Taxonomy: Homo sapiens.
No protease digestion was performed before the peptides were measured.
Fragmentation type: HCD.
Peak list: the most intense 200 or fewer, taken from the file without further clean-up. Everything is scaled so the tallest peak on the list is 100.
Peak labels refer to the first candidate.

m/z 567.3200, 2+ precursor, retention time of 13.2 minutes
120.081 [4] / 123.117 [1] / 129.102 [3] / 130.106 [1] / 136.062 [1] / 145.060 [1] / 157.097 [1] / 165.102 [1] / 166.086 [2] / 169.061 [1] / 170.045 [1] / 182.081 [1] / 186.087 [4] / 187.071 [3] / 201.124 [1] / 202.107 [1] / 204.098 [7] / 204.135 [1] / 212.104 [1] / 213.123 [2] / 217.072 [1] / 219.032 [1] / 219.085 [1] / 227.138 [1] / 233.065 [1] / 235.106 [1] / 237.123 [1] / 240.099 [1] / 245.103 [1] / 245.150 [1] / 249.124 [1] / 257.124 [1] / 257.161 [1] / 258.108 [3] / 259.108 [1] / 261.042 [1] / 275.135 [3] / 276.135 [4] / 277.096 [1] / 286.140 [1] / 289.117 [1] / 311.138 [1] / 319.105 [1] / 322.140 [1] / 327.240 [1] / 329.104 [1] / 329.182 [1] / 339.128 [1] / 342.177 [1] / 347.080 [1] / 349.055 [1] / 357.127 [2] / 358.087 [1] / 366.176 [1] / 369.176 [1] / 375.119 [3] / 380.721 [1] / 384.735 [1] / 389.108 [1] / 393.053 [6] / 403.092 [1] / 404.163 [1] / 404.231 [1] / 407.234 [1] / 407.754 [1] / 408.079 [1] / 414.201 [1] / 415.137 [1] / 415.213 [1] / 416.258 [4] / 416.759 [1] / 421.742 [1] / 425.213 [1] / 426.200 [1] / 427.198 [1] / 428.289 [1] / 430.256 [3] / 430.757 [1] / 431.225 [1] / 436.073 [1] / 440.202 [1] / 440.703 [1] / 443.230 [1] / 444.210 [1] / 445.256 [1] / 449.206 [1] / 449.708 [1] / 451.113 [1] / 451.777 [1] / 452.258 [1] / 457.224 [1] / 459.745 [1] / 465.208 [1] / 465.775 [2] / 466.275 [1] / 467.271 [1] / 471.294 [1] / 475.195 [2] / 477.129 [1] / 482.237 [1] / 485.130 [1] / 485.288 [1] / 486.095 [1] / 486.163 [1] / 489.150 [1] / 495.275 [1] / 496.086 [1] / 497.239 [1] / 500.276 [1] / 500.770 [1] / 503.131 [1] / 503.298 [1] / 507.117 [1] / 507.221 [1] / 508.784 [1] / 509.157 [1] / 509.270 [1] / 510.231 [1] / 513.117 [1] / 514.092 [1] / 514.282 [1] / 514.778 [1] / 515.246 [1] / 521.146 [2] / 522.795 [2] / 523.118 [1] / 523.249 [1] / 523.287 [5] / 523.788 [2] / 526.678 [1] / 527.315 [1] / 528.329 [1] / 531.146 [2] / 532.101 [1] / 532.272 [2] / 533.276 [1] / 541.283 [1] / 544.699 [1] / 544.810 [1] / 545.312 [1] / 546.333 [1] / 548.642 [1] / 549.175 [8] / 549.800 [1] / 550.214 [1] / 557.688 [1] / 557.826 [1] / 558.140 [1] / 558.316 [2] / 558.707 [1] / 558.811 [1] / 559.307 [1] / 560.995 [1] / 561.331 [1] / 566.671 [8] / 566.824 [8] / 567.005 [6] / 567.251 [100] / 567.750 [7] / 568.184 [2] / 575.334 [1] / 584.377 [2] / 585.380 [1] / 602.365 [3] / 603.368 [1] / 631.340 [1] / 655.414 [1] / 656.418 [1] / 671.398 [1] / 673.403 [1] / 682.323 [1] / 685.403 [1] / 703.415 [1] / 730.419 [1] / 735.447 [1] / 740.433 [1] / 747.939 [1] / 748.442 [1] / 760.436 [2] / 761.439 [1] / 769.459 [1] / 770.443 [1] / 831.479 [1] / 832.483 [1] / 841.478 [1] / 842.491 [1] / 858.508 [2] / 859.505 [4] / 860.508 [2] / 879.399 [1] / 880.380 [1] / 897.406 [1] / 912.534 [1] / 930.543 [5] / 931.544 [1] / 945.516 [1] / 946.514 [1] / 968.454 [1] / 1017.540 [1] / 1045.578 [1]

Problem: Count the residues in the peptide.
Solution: It has 11 residues.

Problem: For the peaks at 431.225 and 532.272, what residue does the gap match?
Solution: That is a gap of 101.047, so it matches threonine (T) (residue mass 101.048).

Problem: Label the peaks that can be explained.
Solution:
* 120.081 = F immonium
* 129.102 = int. GV-CO
* 130.106 = int. GV-CO iso1
* 157.097 = int. GV
* 186.087 = y2-H2O
* 187.071 = y2-NH3
* 201.124 = int. VT
* 204.098 = y2
* 257.124 = y3-H2O
* 257.161 = int. QK
* 258.108 = y3-NH3
* 259.108 = b2-NH3
* 275.135 = y3
* 276.135 = b2
* 327.240 = int. KVV
* 329.182 = int. TGVA
* 342.177 = int. GVAN
* 380.721 = b7^2+
* 404.231 = b3
* 414.201 = y5-NH3
* 421.742 = b8-NH3^2+
* 428.289 = int. KVVT
* 430.256 = b8^2+
* 430.757 = b8^2+ iso1
* 431.225 = y5
* 465.775 = b9^2+
* 466.275 = b9^2+ iso1
* 485.288 = b4-H2O
* 503.298 = b4
* 515.246 = y6-NH3
* 522.795 = b10^2+
* 532.272 = y6
* 533.276 = y6 iso1
* 558.316 = parent-H2O^2+
* 558.811 = parent-H2O^2+ iso1
* 559.307 = parent-H2O^2+ iso2
* 602.365 = b5
* 603.368 = b5 iso1
* 631.340 = y7
* 685.403 = b6-H2O
* 703.415 = b6
* 760.436 = b7
* 761.439 = b7 iso1
* 858.508 = y9
* 859.505 = b8
* 860.508 = b8 iso1
* 912.534 = b9-H2O
* 930.543 = b9
* 931.544 = b9 iso1

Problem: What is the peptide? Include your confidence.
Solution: FQKVVTGVANA
Estimated confidence: high, 99%
Could also be: none in contention

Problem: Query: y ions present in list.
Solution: y2, y3, y5, y6, y7 and y9.

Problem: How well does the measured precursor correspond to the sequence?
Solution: With a calculated m/z of 567.3193, the error comes to +1.2 ppm.

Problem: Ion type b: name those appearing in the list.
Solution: b2, b3, b4, b5, b6, b7, b8, b9 and b10.